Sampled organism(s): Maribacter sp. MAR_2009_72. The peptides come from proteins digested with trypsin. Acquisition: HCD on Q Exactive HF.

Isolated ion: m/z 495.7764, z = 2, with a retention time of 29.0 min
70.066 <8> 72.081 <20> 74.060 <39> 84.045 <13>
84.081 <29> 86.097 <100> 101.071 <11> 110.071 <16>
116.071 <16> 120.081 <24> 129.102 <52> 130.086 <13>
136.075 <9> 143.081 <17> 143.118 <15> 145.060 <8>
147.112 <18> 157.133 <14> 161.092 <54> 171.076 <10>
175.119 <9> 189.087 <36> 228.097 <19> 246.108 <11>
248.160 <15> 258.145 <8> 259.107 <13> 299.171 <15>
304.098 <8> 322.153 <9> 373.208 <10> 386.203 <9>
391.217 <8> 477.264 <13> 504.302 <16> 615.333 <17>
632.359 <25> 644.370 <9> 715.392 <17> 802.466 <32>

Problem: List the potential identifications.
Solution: TSGIQIE[Methyl]TK 90%

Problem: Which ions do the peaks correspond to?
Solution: y(1) 147.112 | y(2) 248.160 | y(3) 391.217 | y(4) 504.302 | y(5) 632.359 | y(7) 802.466 | b(2) 189.087 | b(3) 246.108 | y(1)-H2O 129.102 | y(1)-NH3 130.086 | y(3)-H2O 373.208 | y(5)-NH3 615.333 | b(2)-H2O 171.076 | b(3)-H2O 228.097 | a(1) 74.060 | a(2) 161.092 | int(SG) 145.060 | int(SGI) 258.145 | int(GIQ) 299.171 | int(SGIQ) 386.203 | Q-NH3 immonium 84.045 | K-NH3 immonium 84.081 | L/I immonium 86.097 | Q immonium 101.071

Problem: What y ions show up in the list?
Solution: y1, y2, y3, y4, y5 and y7.